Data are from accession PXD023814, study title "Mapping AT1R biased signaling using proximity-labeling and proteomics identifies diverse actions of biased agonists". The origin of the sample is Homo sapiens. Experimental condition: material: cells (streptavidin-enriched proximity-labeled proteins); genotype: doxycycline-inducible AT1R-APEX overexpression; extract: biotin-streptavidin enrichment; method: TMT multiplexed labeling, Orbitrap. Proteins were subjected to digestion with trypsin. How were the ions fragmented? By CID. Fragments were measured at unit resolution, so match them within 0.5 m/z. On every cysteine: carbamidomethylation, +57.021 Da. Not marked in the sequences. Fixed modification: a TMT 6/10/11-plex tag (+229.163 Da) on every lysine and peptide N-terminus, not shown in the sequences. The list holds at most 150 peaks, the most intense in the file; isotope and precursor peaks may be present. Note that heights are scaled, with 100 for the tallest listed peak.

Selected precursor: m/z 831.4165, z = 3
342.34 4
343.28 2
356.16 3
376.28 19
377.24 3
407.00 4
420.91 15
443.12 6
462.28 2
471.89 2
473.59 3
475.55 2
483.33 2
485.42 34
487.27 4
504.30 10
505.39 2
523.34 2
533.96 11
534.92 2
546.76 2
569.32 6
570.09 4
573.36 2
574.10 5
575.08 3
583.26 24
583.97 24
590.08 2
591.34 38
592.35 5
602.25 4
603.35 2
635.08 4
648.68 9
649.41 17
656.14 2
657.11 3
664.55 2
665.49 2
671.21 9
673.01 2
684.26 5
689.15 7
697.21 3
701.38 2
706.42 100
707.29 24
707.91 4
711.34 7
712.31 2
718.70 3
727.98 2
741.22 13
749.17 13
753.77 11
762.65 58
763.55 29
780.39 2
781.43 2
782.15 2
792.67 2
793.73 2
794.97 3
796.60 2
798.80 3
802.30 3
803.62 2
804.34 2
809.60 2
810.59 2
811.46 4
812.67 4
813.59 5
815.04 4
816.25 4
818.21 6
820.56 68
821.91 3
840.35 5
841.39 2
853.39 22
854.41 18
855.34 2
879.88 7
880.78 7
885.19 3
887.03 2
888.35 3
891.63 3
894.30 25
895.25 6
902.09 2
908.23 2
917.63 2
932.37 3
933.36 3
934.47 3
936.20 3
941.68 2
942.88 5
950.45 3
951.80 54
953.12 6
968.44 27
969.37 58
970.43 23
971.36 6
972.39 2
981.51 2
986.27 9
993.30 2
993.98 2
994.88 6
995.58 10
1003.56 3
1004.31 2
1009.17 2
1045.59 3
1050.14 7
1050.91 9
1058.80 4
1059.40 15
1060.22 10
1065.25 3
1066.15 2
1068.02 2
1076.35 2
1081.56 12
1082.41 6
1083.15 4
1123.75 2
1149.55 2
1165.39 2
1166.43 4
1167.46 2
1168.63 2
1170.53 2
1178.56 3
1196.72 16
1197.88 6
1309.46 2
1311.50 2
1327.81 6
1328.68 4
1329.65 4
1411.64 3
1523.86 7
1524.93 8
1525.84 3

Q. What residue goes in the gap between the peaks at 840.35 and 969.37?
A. Taking the difference yields 129.02, in agreement with glutamate (E), residue mass 129.04.

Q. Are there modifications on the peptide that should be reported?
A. Nope.

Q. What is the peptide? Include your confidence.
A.
- IACHEEPVMDLDFDSQK (confidence 0.99)

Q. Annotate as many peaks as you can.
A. 376.28 = y1, 504.30 = y2, 591.34 = y3, 706.42 = y4, 853.39 = y5, 968.44 = y6, 1081.56 = y7, 1196.72 = y8, 762.65 = y11++, 711.34 = b4, 840.35 = b5, 420.91 = b5++, 969.37 = b6, 485.42 = b6++, 533.96 = b7++, 583.26 = b8++, 648.68 = b9++, 1411.64 = b10, 820.56 = b12++, 894.30 = b13++, 951.80 = b14++, 1059.40 = b16++, 487.27 = y2-NH3, 950.45 = y6-H2O, 377.24 = y1 isotope, 505.39 = y2 isotope, 592.35 = y3 isotope, 707.29 = y4 isotope, 712.31 = b4 isotope, 841.39 = b5 isotope, 970.43 = b6 isotope, 1082.41 = y7 isotope, 1197.88 = y8 isotope

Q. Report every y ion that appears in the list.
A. y1, y2, y3, y4, y5, y6, y7, y8 and y11.